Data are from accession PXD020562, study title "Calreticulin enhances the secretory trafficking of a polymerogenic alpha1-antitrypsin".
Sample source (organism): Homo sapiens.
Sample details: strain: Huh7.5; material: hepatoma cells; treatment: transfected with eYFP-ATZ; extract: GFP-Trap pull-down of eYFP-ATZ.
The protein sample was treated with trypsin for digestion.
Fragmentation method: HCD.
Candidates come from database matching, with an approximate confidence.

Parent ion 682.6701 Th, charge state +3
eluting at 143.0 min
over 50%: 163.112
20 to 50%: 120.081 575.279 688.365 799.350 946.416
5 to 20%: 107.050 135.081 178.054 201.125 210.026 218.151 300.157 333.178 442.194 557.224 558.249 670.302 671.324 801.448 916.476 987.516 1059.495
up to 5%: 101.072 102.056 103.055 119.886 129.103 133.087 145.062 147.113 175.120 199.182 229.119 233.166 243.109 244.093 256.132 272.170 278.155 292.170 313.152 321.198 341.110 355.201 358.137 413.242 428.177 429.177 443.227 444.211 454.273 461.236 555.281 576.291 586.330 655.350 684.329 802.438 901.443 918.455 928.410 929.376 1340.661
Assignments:
147.113,y1+
218.151,y2+
333.178,y3+
461.236,y4+
575.279,y5+
688.365,y6+
801.448,y7+
916.476,y8+
987.516,y9+
428.177,b4+
557.224,b5+
670.302,b6+
799.350,b7+
946.416,b8+
1059.495,b9+
129.103,y1-H2O+
201.125,y2-NH3+
443.227,y4-H2O+
444.211,y4-NH3+
558.249,y5-NH3+
928.410,b8-H2O+
229.119,internal DI
243.109,internal NQ
244.093,internal QD
300.157,internal IAD
313.152,internal PSQ
358.137,internal NQD
413.242,internal IADI
429.177,internal NQDA
442.194,internal PSQE
555.281,internal PSQEL
101.072,imm Q
102.056,imm E
120.081,imm F
Candidates, best first: {"DPSQELEFIADILNQDAK": "99%"}
Modifications: none
Elemental formula: C89H140N22O33
Explained intensity: 58%
Bond coverage: 14 of 17
Protein: Protein farnesyltransferase/geranylgeranyltransferase type-1 subunit alpha (FNTA, P49354)
Location: 181-198
Observed mass: 2044.988 Da